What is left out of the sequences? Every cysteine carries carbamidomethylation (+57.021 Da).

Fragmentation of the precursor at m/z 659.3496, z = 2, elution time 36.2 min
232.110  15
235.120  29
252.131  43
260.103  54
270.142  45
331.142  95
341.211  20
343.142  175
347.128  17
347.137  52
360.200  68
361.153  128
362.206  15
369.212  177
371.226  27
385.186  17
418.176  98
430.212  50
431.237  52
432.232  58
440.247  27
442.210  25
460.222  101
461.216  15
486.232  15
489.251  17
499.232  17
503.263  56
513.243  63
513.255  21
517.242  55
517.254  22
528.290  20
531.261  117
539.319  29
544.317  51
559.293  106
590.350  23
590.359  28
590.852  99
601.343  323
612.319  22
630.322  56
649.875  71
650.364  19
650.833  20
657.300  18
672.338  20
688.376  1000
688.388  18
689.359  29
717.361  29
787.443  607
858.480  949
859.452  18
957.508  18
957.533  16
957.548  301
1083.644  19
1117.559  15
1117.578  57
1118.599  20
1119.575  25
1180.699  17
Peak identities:
| m/z | ion |
|---|---|
| 360.200 | y3 +NAR |
| 431.237 | y4 +A |
| 544.317 | y5 +L |
| 601.343 | y6 +G |
| 688.376 | y7 +S |
| 787.443 | y8 +V |
| 858.480 | y9 +A |
| 957.548 | y10 +V |
| 1117.578 | y11 +C |
| 559.293 | y11++ |
| 361.153 | b3 +LSC |
| 460.222 | b4 +V |
| 531.261 | b5 +A |
| 630.322 | b6 +V |
| 717.361 | b7 +S |
| 343.142 | b3-H2O |
| 442.210 | b4-H2O |
| 513.255 | b5-H2O |
| 612.319 | b6-H2O |
| 503.263 | a5 |
| 650.833 | precursor-NH3++ |
| 331.142 | int(CVA) |
| 347.137 | int(SCV) |
| 418.176 | int(SCVA) |
| 430.212 | int(CVAV) |
Putative peptide: LSCVAVSGLANAR
Reliability: 99%
Next best: none close
Mods: only the fixed ones
Molecular formula: C54H96N18O18S
Calculated monoisotopic mass: 1316.6871 Da
Precursor error: -1.8 ppm
Explained intensity: 78%
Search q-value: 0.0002
From protein: NAD(P)H-quinone oxidoreductase subunit I, chloroplastic (NEF87_001209, A0ABY6HR14)
Order taken from the database: L1-S2, N11-R13

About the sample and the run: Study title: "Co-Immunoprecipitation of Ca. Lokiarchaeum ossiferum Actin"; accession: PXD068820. Sample source (organism): Candidatus Lokiarchaeum ossiferum. Recorded for this sample: material: formaldehyde-crosslinked cell lysate; treatment: anti-Lokiactin antibody pull-down; extract: immunoprecipitation, on-bead digest. Protein digestion was performed with trypsin. Mass spectrometer used: timsTOF HT.